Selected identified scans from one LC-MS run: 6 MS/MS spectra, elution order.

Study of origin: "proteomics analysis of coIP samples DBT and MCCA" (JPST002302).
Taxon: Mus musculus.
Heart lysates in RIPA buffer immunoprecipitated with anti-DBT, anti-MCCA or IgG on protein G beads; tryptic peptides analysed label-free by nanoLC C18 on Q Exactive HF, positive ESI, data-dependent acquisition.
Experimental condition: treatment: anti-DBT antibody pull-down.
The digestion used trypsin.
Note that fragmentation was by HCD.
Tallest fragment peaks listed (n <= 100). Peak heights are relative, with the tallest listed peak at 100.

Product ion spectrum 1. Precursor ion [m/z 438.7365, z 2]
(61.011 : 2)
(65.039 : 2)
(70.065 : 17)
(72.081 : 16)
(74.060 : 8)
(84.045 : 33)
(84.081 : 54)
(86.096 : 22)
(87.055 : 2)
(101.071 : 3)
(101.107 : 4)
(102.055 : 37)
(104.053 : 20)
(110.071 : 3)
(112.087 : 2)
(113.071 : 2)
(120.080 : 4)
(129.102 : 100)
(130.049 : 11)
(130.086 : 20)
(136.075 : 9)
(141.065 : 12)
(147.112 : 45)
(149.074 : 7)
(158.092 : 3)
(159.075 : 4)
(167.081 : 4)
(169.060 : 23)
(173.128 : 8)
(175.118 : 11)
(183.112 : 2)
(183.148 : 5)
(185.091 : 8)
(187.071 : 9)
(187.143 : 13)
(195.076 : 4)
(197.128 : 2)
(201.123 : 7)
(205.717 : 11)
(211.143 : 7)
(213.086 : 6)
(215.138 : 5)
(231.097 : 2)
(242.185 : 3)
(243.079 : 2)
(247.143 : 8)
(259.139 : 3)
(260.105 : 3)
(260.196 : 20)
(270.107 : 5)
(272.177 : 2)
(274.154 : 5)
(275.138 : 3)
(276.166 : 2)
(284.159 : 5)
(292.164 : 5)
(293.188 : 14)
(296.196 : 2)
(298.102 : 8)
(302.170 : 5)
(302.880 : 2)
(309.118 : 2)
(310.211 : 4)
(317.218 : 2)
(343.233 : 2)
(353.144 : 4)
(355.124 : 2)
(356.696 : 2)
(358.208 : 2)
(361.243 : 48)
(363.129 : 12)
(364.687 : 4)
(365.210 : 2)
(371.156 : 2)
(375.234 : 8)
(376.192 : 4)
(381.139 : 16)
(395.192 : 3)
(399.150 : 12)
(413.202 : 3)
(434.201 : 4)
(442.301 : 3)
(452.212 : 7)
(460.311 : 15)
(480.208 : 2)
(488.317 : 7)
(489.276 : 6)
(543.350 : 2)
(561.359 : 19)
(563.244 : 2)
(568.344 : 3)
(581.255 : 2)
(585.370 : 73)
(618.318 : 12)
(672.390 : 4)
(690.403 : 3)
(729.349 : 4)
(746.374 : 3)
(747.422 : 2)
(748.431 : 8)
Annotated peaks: 147.112 is y1, 260.196 is y2, 361.243 is y3, 460.311 is y4, 561.359 is y5, 690.403 is y6, 747.422 is y7, 187.071 is b2, 129.102 is y1-H2O, 130.086 is y1-NH3, 242.185 is y2-H2O, 343.233 is y3-H2O, 442.301 is y4-H2O, 543.350 is y5-H2O, 272.177 is y5-H2O^2, 672.390 is y6-H2O, 365.210 is y7-H2O^2, 169.060 is b2-H2O, 298.102 is b3-H2O, 399.150 is b4-H2O, 102.055 is a1, 159.075 is a2, 284.159 is internal-TVT-H2O, 302.170 is internal-TVT, 72.081 is immonium V, 74.060 is immonium T, 84.045 is immonium E-H2O, 84.081 is immonium K-NH3, 86.096 is immonium L/I, 101.107 is immonium K
Putative peptide: EGETVTLK
Reliability: 0.99
Other possibilities: none
PTMs: none | Share of listed intensity explained: 54% | Bonds covered: 7 of 7 | Protein match: Myomesin 2 (Myom2, Q14BI5)
Probable co-eluting peptide: KYPLVTR, 2+, precursor 438.77. Ions: 175.118 is y1, 276.166 is y2, 292.164 is b2, 375.234 is y3, 488.317 is y4, 585.370 is y5, 748.431 is y6

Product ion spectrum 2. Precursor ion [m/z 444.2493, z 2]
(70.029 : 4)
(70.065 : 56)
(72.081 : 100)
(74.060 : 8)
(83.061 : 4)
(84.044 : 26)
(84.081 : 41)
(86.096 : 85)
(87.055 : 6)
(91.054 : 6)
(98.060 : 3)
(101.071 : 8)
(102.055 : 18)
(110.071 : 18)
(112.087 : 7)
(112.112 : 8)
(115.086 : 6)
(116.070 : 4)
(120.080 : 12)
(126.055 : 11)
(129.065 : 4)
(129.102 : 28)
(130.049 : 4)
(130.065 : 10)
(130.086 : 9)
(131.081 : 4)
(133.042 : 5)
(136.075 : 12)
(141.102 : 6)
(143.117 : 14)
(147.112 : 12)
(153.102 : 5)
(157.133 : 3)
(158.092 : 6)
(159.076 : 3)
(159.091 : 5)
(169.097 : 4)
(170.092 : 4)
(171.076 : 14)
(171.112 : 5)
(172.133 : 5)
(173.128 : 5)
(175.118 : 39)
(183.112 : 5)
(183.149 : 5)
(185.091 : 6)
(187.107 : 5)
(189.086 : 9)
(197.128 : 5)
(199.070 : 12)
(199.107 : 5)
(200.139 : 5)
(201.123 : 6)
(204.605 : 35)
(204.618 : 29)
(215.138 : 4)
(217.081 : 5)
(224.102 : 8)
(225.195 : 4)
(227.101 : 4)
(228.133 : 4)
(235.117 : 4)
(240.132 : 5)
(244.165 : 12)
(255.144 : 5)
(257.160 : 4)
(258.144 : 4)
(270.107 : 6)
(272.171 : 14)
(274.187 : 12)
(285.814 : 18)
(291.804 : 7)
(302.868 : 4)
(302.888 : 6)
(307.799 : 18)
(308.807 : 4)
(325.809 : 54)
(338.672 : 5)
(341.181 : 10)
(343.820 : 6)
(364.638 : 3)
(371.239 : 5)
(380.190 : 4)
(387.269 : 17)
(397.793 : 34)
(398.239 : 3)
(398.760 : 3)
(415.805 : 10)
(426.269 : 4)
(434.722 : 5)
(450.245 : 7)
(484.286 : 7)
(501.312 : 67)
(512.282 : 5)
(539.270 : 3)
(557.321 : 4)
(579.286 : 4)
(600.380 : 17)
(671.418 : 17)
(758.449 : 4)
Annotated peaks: 175.118 is y1, 274.187 is y2, 387.269 is y3, 501.312 is y4, 600.380 is y5, 671.418 is y6, 758.449 is y7, 217.081 is b2, 158.092 is y1-NH3, 257.160 is y2-NH3, 484.286 is y4-NH3, 199.070 is b2-H2O, 270.107 is b3-H2O, 102.055 is a1, 189.086 is a2, 240.132 is internal-SAV-H2O, 258.144 is internal-SAV, 398.239 is internal-AVNL, 426.269 is internal-VNLV, 72.081 is immonium V, 84.044 is immonium E-H2O, 86.096 is immonium L/I, 87.055 is immonium N, 112.087 is immonium R-NH3
Putative peptide: ESAVNLVR
Reliability: 0.99
Other possibilities: none
PTMs: none | Share of listed intensity explained: 40% | Bonds covered: 7 of 7 | Protein match: Protein phosphatase 1 regulatory subunit 12B (Ppp1r12b, Q8BG95)

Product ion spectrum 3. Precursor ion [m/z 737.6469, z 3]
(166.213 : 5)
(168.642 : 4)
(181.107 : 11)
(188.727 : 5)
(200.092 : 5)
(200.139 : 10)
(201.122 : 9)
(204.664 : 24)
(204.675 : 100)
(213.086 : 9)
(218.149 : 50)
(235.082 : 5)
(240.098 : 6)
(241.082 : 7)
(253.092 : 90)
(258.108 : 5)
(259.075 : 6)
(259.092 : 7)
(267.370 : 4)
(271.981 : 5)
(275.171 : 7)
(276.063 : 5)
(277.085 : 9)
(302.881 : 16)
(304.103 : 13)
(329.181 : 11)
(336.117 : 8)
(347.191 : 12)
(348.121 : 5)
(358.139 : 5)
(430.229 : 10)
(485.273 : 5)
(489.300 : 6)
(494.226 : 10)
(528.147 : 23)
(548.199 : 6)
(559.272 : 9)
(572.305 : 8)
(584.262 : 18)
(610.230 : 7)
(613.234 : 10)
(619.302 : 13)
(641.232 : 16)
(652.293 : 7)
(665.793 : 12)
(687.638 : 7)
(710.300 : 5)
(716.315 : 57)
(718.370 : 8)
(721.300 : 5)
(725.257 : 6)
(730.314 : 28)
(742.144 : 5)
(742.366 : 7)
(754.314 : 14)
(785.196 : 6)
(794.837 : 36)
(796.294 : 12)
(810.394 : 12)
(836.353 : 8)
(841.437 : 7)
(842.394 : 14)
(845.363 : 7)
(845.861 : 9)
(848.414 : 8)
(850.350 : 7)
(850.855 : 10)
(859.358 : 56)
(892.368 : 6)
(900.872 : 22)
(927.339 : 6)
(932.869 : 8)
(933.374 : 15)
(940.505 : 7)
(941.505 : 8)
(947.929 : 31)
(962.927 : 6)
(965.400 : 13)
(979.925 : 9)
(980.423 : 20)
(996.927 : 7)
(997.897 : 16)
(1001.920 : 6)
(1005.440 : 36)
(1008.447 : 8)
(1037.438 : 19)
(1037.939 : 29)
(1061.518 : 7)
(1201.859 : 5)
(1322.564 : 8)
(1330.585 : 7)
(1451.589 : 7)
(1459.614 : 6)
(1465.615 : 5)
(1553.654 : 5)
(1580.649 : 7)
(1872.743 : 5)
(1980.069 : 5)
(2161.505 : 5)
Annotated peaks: 218.149 is y2, 347.191 is y3, 494.226 is y4, 842.394 is y13^2, 979.925 is y15^2, 1037.438 is y16^2, 253.092 is b2, 528.147 is b4, 641.232 is b5, 754.314 is b6, 584.262 is b9^2, 1330.585 is b10, 665.793 is b10^2, 1459.614 is b11, 730.314 is b11^2, 794.837 is b12^2, 859.358 is b13^2, 932.869 is b14^2, 200.139 is y2-H2O, 201.122 is y2-NH3, 329.181 is y3-H2O, 430.229 is y4-CH4SO, 559.272 is y5-CH4SO, 980.423 is y8-CH4SO, 810.394 is y13-CH4SO^2, 947.929 is y15-CH4SO^2, 1005.440 is y16-CH4SO^2, 235.082 is b2-H2O, 850.350 is b13-H2O^2, 613.234 is a5, 716.315 is prec-CH4SO^3, 348.121 is internal-M[Oxidation]EA, 850.855 is b13-H2O^2+i, 933.374 is b14^2+i, 1037.939 is y16^2+i
Putative peptide: HDC[Carbamidomethyl]DLLREQYEEEM[Oxidation]EAK
Reliability: 0.99
Other possibilities: none
PTMs: carbamidomethylation on C3 and oxidation on M14 | Share of listed intensity explained: 55% | Bonds covered: 12 of 16 | Protein match: Myosin-6 (Myh6, Q02566)

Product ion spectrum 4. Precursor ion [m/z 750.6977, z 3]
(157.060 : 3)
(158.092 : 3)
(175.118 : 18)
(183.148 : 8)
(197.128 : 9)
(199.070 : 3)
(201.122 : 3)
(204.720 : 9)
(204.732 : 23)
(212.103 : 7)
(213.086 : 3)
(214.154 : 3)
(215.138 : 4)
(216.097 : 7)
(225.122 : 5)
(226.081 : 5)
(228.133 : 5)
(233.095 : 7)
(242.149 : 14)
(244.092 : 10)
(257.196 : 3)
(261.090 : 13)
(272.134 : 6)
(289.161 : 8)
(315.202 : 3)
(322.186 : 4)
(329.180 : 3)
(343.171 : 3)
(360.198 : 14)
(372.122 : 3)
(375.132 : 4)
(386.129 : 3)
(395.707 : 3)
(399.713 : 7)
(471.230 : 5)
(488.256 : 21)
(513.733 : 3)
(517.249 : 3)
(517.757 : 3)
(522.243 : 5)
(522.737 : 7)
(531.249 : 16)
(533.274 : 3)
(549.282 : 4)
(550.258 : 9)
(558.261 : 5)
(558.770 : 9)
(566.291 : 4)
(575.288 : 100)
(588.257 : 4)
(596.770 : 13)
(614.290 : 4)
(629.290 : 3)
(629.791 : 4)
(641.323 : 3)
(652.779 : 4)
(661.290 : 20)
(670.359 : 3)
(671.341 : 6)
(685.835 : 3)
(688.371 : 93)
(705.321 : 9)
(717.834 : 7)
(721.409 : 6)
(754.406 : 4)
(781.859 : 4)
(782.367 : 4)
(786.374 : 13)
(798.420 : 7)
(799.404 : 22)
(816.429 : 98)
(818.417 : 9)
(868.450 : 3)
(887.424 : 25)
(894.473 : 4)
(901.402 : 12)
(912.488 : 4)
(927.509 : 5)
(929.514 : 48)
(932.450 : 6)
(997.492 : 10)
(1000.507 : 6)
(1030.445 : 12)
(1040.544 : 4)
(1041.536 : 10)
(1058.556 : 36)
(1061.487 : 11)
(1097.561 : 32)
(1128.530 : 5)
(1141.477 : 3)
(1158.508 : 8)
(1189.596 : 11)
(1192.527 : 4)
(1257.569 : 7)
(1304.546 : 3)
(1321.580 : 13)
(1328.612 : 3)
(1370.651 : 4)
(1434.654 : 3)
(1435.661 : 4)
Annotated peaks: 175.118 is y1, 289.161 is y2, 360.198 is y3, 488.256 is y4, 575.288 is y5, 688.371 is y6, 816.429 is y7, 929.514 is y8, 1058.556 is y9, 1189.596 is y10, 257.196 is b2, 533.274 is b4, 705.321 is b6, 932.450 is b8, 1061.487 is b9, 531.249 is b9^2, 1192.527 is b10, 596.770 is b10^2, 1321.580 is b11, 661.290 is b11^2, 1434.654 is b12, 717.834 is b12^2, 781.859 is b13^2, 158.092 is y1-NH3, 272.134 is y2-NH3, 343.171 is y3-NH3, 471.230 is y4-NH3, 558.261 is y5-NH3, 670.359 is y6-H2O, 671.341 is y6-NH3, 798.420 is y7-H2O, 799.404 is y7-NH3, 399.713 is y7-H2O^2, 912.488 is y8-NH3, 1040.544 is y9-H2O, 1041.536 is y9-NH3, 641.323 is b6-CH4SO, 754.406 is b7-CH4SO, 868.450 is b8-CH4SO, 997.492 is b9-CH4SO, 522.243 is b9-H2O^2, 522.737 is b9-NH3^2, 1128.530 is b10-CH4SO, 588.257 is b10-NH3^2, 1257.569 is b11-CH4SO, 1304.546 is b11-NH3, 652.779 is b11-NH3^2, 1370.651 is b12-CH4SO, 201.122 is internal-LS, 214.154 is internal-IQ-CO, 216.097 is internal-SQ, 226.081 is internal-NE-H2O, 228.133 is internal-LN, 233.095 is internal-EM-CO, 242.149 is internal-IQ, 244.092 is internal-NE, 261.090 is internal-EM, 329.180 is internal-QLS, 375.132 is internal-NEM, 782.367 is b13^2+i, 1435.661 is b12+i
Putative peptide: KKM[Oxidation]EGDLNEMEIQLSQANR
Reliability: 0.99
Other possibilities: none
PTMs: oxidation on M3 | Share of listed intensity explained: 74% | Bonds covered: 14 of 18
Probable co-eluting peptide: ATGLQEGTEYEFR, 2+, precursor 750.85. Ions: 322.186 is y2, 614.290 is y4, 901.402 is y7, 1030.445 is y8, 1158.508 is y9, 1328.612 is y11

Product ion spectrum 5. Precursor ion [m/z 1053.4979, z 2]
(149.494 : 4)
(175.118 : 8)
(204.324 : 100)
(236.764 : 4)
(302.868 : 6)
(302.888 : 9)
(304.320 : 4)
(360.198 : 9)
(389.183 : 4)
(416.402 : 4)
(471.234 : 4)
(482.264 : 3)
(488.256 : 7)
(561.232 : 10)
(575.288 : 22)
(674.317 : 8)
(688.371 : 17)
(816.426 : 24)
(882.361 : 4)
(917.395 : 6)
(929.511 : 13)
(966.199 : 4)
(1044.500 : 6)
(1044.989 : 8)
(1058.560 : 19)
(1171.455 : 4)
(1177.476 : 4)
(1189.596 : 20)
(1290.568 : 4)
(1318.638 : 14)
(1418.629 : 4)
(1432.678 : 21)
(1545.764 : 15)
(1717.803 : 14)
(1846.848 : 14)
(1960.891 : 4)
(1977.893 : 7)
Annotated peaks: 175.118 is y1, 360.198 is y3, 488.256 is y4, 575.288 is y5, 688.371 is y6, 816.426 is y7, 929.511 is y8, 1058.560 is y9, 1189.596 is y10, 1318.638 is y11, 1432.678 is y12, 1545.764 is y13, 1717.803 is y15, 1846.848 is y16, 1977.893 is y17, 389.183 is b3, 561.232 is b5, 674.317 is b6, 917.395 is b8, 1177.476 is b10, 1290.568 is b11, 1418.629 is b12, 471.234 is y4-NH3, 1044.500 is prec-H2O^2, 1044.989 is prec-NH3^2
Putative peptide: KMEGDLNEMEIQLSQANR
Reliability: 0.99
Other possibilities: none
PTMs: none | Share of listed intensity explained: 66% | Bonds covered: 15 of 17

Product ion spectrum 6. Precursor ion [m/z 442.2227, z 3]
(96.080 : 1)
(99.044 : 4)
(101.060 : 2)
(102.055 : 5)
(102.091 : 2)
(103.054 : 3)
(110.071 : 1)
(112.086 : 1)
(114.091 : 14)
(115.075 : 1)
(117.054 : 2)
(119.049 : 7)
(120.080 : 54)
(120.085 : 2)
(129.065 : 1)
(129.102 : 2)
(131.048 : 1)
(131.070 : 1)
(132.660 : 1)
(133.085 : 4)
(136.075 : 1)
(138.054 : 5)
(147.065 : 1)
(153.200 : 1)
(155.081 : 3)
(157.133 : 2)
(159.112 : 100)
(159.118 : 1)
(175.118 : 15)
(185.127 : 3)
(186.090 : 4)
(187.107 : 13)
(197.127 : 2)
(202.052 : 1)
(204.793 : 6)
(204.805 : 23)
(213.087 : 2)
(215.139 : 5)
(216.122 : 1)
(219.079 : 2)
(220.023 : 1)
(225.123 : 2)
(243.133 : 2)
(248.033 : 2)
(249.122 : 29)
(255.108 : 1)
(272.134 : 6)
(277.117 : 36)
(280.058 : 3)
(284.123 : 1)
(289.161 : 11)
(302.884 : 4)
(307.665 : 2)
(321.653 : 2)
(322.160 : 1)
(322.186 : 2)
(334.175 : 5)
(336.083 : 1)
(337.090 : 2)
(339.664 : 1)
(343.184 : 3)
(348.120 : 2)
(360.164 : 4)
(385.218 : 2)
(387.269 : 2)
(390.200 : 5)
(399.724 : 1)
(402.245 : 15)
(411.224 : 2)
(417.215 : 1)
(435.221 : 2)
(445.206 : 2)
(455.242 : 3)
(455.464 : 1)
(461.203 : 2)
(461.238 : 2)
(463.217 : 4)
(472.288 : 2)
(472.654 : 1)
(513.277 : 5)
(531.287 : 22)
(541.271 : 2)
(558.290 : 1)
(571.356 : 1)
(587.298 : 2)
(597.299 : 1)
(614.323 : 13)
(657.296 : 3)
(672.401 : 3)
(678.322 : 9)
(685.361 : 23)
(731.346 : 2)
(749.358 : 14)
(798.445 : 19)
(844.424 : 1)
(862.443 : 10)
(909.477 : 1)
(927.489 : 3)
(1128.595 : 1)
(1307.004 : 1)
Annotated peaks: 175.118 is y1, 289.161 is y2, 402.245 is y3, 531.287 is y4, 678.322 is y5, 339.664 is y5^2, 749.358 is y6, 862.443 is y7, 187.107 is b2, 334.175 is b3, 463.217 is b4, 272.134 is y2-NH3, 385.218 is y3-NH3, 513.277 is y4-H2O, 614.323 is y5-CH4SO, 307.665 is y5-CH4SO^2, 685.361 is y6-CH4SO, 731.346 is y6-H2O, 798.445 is y7-CH4SO, 844.424 is y7-H2O, 927.489 is y8-CH4SO, 445.206 is b4-H2O, 558.290 is b5-H2O, 159.112 is a2, 435.221 is a4, 157.133 is internal-IA-CO, 185.127 is internal-IA, 215.139 is internal-EI-CO, 219.079 is internal-AM[Oxidation], 225.123 is internal-EI-H2O, 243.133 is internal-EI, 249.122 is internal-FE-CO, 277.117 is internal-FE, 348.120 is internal-AM[Oxidation]E, 390.200 is internal-FEI, 461.203 is internal-EIAM[Oxidation], 461.238 is internal-FEIA, 102.055 is immonium E, 112.086 is immonium R-NH3, 120.080 is immonium F
Putative peptide: SVFEIAM[Oxidation]ELNR
Reliability: 0.99
Other possibilities: none
PTMs: oxidation on M7 | Share of listed intensity explained: 74% | Bonds covered: 9 of 10 | Protein match: Lipoamide acyltransferase component of branched-chain alpha-keto acid dehydrogenase complex, mitochondrial (Dbt, P53395)